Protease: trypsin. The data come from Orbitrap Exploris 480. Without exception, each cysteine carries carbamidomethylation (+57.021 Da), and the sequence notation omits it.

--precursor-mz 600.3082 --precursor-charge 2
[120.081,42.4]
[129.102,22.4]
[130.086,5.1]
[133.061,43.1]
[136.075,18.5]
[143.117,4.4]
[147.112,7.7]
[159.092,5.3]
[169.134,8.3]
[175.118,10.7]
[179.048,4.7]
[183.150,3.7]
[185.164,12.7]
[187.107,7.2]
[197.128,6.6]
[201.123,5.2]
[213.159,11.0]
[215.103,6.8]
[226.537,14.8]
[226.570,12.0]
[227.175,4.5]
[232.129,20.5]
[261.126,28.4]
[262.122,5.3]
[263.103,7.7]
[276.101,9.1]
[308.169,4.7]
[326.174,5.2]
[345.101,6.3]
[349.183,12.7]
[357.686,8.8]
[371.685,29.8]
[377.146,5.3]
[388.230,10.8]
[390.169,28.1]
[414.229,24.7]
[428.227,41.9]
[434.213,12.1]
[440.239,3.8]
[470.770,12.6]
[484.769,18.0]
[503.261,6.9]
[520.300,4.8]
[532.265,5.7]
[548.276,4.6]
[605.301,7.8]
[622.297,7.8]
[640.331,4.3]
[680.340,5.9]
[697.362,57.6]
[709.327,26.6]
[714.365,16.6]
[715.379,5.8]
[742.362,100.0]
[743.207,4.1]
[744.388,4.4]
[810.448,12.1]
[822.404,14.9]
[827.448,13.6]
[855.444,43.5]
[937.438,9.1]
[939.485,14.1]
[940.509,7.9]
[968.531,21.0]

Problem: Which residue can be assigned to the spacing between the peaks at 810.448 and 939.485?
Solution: Here the gap is 129.037, a match for glutamate (E) with its residue mass of 129.043.

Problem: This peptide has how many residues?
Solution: 11 residues.

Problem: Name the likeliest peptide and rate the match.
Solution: M[+15.9949]LEIPPDVGGR
ID confidence: secure, 99%

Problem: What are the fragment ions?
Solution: y1 = 175.118; b2-CH4SO = 197.128; b2 = 261.126; y7++ = 349.183; y4 = 388.230; b3 = 390.169; b4 = 503.261; y7-NH3 = 680.340; b6 = 697.362; y8 = 810.448; y9 = 939.485

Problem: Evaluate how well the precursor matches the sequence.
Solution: Compared with the calculated m/z (600.3081), the error amounts to +0.2 ppm.

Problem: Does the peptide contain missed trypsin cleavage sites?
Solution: There are none.

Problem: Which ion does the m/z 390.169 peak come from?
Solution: The ion b3 gives the peak at m/z 390.169; it corresponds to the first 3 residues (MLE), charge 1+.

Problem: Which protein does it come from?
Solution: Glucose-6-phosphate isomerase (pgi, H9UDI4), residues 189 to 199.